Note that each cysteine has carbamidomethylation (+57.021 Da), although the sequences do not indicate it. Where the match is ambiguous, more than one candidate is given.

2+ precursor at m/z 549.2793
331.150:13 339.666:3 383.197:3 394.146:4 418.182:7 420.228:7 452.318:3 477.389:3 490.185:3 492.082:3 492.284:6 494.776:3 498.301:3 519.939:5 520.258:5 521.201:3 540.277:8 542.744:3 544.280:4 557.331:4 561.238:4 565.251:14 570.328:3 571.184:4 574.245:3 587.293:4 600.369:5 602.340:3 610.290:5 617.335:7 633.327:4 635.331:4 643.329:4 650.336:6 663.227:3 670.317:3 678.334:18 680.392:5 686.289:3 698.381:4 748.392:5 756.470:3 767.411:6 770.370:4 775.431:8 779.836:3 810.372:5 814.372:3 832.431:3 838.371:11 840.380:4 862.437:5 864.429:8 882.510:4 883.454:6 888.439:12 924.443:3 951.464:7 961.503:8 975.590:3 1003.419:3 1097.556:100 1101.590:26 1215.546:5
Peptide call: not identified
Observed mass: 1096.544 Da

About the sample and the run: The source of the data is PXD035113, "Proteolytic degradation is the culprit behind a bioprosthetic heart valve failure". The biological source of the sample is Homo sapiens. The peptides result from digestion with trypsin. Acquisition was done on maXis.